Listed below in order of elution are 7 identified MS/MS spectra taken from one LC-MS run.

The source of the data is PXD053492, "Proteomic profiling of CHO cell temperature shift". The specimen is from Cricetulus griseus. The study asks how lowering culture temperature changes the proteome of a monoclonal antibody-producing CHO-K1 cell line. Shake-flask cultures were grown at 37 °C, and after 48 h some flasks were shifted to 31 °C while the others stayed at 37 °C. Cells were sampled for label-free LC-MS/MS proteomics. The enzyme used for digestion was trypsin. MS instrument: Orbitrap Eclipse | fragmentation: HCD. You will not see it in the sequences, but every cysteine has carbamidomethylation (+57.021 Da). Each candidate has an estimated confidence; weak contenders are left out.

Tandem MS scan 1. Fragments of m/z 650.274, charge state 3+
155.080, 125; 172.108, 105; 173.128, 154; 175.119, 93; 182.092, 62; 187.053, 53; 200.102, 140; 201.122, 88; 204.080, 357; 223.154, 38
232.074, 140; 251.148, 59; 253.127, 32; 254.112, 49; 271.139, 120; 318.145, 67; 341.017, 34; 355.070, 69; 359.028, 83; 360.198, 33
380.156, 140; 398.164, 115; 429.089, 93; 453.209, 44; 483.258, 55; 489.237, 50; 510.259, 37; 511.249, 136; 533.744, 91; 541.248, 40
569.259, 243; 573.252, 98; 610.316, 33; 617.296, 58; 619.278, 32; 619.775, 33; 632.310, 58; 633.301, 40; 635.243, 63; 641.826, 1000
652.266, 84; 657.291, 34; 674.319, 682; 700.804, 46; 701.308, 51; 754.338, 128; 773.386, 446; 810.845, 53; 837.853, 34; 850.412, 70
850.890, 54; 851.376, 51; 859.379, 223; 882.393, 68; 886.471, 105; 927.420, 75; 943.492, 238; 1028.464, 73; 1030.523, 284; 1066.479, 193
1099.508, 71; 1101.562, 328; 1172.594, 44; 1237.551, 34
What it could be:
1) CAPGYYGNPSQGQPCHR [confident]
Mods: only the fixed ones
Backbone bonds with an ion: 9 of 16
Measured neutral mass: 1947.800 Da
Residues the ladder does not order: C1-A2, G4-Y5, G7-N8, P9-S10, G12-Q13, P14-H16
Matched peaks: 204.080 a2; 569.259 y4; 859.379 y15++; 1066.479 y9; 232.074 b2; 754.338 y6; 573.252 y15+++; 175.119 y1; 533.744 y9++; 652.266 int PGYYGN; 882.393 y7; 318.145 int PGY; 810.845 y14++; 701.308 y12++ M+1; 700.804 y12++; 1237.551 y11; 619.775 y11++ M+1; 619.278 y11++
Apparently also in the isolation window: QAASGLVGQENAR (2+, m/z 650.83): 200.102 b2; 271.139 b3; 360.198 y3; 489.237 y4; 617.296 y5; 674.319 y6; 773.386 y7; 886.471 y8; 943.492 y9; 1030.523 y10; 1101.562 y11; 1172.594 y12

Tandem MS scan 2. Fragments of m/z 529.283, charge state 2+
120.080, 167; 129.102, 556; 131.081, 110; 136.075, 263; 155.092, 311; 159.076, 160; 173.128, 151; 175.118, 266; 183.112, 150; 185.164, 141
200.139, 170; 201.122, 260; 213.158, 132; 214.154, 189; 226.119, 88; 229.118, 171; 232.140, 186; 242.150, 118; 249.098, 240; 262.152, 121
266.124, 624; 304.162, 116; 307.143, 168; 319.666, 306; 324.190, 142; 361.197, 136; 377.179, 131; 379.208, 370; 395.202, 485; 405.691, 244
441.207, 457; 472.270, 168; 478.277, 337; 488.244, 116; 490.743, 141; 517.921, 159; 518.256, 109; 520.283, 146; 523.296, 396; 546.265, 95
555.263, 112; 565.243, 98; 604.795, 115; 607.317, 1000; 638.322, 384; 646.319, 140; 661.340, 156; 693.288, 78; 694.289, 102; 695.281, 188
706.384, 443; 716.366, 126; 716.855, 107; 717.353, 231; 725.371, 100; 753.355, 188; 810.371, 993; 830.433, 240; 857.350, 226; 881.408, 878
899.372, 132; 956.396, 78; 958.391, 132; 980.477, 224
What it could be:
1) QVLASAPTDR [probable]
Mods: none
Backbone bonds with an ion: 5 of 9
Measured neutral mass: 1056.551 Da
Residues the ladder does not order: Q1-V2, S5-A6, P7-D9
Matched peaks: 175.118 y1; 830.433 y8; 717.353 y7; 200.139 a2; 520.283 parent-H2O++; 324.190 b3-NH3; 646.319 y6; 488.244 y4

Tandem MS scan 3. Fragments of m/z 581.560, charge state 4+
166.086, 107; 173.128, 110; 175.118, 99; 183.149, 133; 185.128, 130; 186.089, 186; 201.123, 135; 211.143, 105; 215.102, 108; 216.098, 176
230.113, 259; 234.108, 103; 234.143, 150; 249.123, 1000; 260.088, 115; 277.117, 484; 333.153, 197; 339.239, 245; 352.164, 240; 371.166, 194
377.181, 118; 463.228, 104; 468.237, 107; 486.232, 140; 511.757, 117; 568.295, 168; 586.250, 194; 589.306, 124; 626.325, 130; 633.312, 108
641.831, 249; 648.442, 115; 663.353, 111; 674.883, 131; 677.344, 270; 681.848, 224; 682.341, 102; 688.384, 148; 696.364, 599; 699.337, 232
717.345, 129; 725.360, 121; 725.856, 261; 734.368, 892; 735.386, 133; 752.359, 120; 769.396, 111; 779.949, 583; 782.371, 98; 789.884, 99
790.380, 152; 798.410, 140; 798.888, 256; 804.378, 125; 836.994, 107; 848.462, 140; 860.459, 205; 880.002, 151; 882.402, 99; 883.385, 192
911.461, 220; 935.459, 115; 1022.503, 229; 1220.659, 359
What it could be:
1) ASDGSFSLPLKPVISQPIHDSK [probable]
Mods: none
Backbone bonds with an ion: 8 of 21
Measured neutral mass: 2322.211 Da
Residues the ladder does not order: A1-F6, S7-L8, P9-L10, P12-I14, S15-Q16, P17-I18, H19-D20, S21-K22
Matched peaks: 696.364 y6; 779.949 y14++; 1220.659 y11; 641.831 b13-NH3++; 339.239 int PLK; 911.461 y8; 880.002 y16++; 234.143 y2; 486.232 y4; 674.883 y12++; 648.442 int PLKPVI; 260.088 int SDG; 166.086 y3-H2O++; 463.228 int PIHD

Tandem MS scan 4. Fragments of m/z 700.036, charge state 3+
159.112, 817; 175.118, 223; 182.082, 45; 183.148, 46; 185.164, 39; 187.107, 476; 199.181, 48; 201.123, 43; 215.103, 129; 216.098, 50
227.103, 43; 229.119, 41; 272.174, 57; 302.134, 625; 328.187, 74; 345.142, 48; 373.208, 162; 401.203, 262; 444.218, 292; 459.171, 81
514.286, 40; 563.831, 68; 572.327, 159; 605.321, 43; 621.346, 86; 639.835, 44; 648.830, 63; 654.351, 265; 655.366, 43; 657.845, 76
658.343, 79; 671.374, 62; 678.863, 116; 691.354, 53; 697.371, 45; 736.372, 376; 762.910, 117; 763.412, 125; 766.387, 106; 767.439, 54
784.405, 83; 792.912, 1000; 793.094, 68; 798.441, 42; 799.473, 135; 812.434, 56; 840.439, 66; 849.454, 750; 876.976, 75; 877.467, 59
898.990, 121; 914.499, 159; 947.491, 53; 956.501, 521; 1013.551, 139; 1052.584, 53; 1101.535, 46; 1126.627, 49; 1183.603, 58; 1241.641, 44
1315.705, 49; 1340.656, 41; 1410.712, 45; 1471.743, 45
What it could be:
1) SVDVILDDDLVDKVKPGDR [confident]
Mods: none
Backbone bonds with an ion: 13 of 18
Measured neutral mass: 2097.086 Da
Residues the ladder does not order: S1-V2, L10-V11, V14-K15, P16-D18
Matched peaks: 792.912 y14++; 159.112 a2; 849.454 y15++; 302.134 b3; 956.501 y17++; 187.107 b2; 736.372 y13++; 444.218 y4; 654.351 y6-NH3; 401.203 b4; 175.118 y1; 373.208 a4; 914.499 y8; 799.473 y7; 215.103 int VD; 898.990 y16++; 678.863 y12++; 621.346 y11++; 784.405 y14-NH3++; 459.171 int LDDD; 328.187 int DVI; 563.831 y10++; 840.439 y15-H2O++; 671.374 y6; 947.491 y17-H2O++; 1471.743 y13; 1410.712 b13-NH3; 201.123 int LD-CO; 229.119 int LD; 514.286 b5

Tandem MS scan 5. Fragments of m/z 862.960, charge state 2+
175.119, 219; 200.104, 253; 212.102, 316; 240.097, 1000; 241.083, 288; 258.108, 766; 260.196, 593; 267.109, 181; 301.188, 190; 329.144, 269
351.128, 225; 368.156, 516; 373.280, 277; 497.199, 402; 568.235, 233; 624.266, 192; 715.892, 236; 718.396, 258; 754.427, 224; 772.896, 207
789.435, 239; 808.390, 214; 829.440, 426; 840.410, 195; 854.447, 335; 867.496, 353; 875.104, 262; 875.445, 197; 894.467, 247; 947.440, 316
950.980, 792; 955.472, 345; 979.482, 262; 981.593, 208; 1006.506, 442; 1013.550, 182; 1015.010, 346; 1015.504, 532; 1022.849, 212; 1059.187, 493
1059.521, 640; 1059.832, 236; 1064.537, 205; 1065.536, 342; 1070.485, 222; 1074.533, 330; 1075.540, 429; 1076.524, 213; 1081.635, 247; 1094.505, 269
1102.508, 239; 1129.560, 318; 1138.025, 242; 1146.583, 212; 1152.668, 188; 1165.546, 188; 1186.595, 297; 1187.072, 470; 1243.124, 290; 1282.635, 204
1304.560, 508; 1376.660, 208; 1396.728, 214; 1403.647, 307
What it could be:
1) GIGTDEATIIDIITHR [probable]
Mods: none
Backbone bonds with an ion: 6 of 15
Measured neutral mass: 1723.905 Da
Residues the ladder does not order: G1-T4, D5-E6, T8-I9, D11-H15
Matched peaks: 867.496 y7; 854.447 parent-NH3++; 1081.635 y9; 754.427 y6; 175.119 y1; 1396.728 y12; 840.410 b9-H2O; 1152.668 y10

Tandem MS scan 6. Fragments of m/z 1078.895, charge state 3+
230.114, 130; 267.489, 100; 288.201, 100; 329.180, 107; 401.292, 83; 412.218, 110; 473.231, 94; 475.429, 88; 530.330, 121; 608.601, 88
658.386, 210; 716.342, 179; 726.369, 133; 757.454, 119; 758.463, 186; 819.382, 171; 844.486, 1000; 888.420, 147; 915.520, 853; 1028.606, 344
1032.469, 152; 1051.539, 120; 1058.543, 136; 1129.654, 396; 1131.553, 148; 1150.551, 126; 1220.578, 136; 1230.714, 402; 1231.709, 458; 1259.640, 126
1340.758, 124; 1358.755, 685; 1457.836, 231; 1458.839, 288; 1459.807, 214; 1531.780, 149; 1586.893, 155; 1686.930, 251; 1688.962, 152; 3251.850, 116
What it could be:
1) MASSLSELSGSVAQTVTQVQTTLASVQELLR [confident]
Mods: none
Backbone bonds with an ion: 15 of 30
Measured neutral mass: 3233.663 Da
Residues the ladder does not order: M1-L8, S9-A13, Q14-V16, T17-Q18, L30-R31
Matched peaks: 844.486 y7; 915.520 y8; 1358.755 y12; 1231.709 y11 M+1; 1230.714 y11; 1129.654 y10; 1028.606 y9; 1458.839 y13 M+1; 1686.930 y15; 1457.836 y13; 658.386 y5; 819.382 b8; 1032.469 b11-H2O; 888.420 b9-H2O; 1220.578 b13; 230.114 int QT; 1340.758 y12-H2O; 530.330 y4; 757.454 y6; 329.180 int QTV; 288.201 y2; 401.292 y3

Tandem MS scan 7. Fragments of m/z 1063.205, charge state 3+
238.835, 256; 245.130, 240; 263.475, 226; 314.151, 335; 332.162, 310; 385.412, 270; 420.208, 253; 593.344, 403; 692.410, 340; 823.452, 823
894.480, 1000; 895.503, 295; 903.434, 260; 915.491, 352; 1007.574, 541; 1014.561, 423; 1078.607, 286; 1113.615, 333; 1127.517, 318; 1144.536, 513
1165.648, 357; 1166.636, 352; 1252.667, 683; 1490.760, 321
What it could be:
1) SLNENNSTGNIFISPFSISSALAMVFLGTR [probable]
Mods: none
Backbone bonds with an ion: 9 of 29
Measured neutral mass: 3186.593 Da
Residues the ladder does not order: S1-I11, F12-I18, F26-R30
Matched peaks: 894.480 y8; 823.452 y7; 1252.667 y12; 1007.574 y9; 1144.536 b11; 593.344 y5; 1165.648 y11; 692.410 y6; 314.151 int SPF-H2O; 1127.517 b11-NH3; 332.162 int SPF; 1078.607 y10; 245.130 int PF